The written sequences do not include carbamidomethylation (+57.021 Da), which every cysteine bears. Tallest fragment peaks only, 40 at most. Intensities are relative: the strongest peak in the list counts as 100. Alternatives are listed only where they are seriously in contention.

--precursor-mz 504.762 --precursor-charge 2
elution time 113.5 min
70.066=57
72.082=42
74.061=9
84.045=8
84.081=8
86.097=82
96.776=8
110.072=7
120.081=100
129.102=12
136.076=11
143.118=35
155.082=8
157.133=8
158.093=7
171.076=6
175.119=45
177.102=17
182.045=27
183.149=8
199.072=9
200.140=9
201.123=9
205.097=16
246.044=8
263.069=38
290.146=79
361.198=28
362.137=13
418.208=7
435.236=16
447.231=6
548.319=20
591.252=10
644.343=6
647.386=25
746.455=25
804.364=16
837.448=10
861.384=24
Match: DM[Oxidation]VVLPYR
Chance of being right: 99%
PTMs: oxidation on M2; Cleavages seen: 5 of 7; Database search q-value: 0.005; Precursor neutral mass: 1007.509 Da
Labelled peaks: 70.066 = P immonium; 72.082 = V immonium; 86.097 = L/I immonium; 136.076 = Y immonium; 158.093 = y(1)-17; 175.119 = y(1); 199.072 = b(2)-64; 263.069 = b(2); 362.137 = b(3); 418.208 = y(3)-17; 435.236 = y(3); 548.319 = y(4); 647.386 = y(5); 746.455 = y(6)

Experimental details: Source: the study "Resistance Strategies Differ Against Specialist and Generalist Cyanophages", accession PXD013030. The sample: organism: Synechococcus; treatment: cyanophage infection. Cleaved with trypsin. These are HCD spectra acquired on Q Exactive.